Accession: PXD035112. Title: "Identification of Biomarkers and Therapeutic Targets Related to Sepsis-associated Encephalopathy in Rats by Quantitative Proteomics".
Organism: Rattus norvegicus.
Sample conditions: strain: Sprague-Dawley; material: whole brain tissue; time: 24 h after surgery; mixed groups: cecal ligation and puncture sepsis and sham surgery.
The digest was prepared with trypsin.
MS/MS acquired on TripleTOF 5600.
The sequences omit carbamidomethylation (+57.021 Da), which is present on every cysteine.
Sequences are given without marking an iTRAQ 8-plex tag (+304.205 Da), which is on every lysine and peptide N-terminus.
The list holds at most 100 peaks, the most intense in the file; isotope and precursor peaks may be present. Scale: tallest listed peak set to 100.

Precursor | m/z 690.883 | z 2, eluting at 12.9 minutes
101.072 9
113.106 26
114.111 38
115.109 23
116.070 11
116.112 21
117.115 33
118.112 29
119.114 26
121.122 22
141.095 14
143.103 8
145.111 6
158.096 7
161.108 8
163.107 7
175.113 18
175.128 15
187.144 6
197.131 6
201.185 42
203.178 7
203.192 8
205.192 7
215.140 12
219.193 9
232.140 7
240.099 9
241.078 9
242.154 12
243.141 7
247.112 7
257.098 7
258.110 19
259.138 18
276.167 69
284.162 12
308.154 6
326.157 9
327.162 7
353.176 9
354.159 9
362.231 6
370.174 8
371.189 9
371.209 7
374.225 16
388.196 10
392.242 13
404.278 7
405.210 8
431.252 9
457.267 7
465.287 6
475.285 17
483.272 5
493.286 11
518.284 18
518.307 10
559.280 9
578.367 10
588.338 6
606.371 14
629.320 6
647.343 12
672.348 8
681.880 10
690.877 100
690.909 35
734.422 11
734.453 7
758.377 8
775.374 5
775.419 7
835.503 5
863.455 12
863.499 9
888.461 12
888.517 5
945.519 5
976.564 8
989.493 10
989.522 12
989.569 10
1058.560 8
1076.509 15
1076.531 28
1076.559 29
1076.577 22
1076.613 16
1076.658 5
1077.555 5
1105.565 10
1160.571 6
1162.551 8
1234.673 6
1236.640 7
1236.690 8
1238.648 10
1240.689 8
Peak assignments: 276.167 (y2 +TR), 405.210 (y3 +E), 518.284 (y4 +I), 647.343 (y5 +E), 775.374 (y6 +Q), 388.196 (y6++), 888.461 (y7 +L), 989.522 (y8 +T), 392.242 (b1 +S), 493.286 (b2 +T), 606.371 (b3 +L), 734.422 (b4 +Q), 863.455 (b5 +E), 976.564 (b6 +I), 259.138 (y2-NH3), 629.320 (y5-H2O), 758.377 (y6-NH3), 475.285 (b2-H2O), 465.287 (a2), 578.367 (a3), 681.880 (parent-H2O++), 690.877 (parent++), 353.176 (internal-LQE-H2O), 371.189 (internal-LQE), 113.106 (reporter), 114.111 (reporter), 115.109 (reporter), 116.112 (reporter), 117.115 (reporter), 118.112 (reporter), 119.114 (reporter), 121.122 (reporter)
Putative peptide: STLQEIETR
Confidence: confident, 99%
Formula: C51[13C]7H101N16[15N]O21 | Theoretical neutral mass: 1379.7563 Da | Explained intensity: 47% | Backbone bonds with an ion: 7 of 8 | Residues the ladder does not order: T8-R9